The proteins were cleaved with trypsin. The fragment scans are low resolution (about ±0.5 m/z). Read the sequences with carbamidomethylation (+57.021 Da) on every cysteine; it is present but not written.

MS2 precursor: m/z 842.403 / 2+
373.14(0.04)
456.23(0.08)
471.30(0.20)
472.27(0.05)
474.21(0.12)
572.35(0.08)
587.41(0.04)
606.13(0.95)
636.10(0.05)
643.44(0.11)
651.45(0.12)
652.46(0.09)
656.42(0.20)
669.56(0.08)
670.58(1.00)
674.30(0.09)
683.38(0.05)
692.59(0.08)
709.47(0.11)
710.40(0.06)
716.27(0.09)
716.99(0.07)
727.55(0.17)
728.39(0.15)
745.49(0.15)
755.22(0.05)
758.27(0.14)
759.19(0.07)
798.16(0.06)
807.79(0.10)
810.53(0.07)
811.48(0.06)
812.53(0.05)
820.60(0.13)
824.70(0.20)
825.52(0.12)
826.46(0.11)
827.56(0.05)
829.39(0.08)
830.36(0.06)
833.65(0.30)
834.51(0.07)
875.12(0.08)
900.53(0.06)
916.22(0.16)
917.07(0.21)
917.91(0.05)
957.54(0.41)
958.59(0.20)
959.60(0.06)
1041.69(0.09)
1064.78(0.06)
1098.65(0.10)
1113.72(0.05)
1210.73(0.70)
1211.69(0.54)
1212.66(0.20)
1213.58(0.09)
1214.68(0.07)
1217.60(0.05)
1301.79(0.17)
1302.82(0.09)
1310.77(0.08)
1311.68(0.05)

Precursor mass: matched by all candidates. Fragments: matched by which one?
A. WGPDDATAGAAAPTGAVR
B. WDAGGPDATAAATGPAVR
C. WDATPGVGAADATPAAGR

Choice C, WDATPGVGAADATPAAGR.

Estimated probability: 0.99
Matched peaks:
  471.30 y5
  572.35 y6
  643.44 y7
  829.39 y9
  900.53 y10
  957.54 y11
  1113.72 y13
  1210.73 y14
  606.13 y14++
  656.42 y15++
  373.14 b3
  474.21 b4
  1310.77 b14
  456.23 b4-H2O
  709.47 b7-H2O
  833.65 parent-H2O++
  472.27 y5 M+1
  958.59 y11 M+1
  1211.69 y14 M+1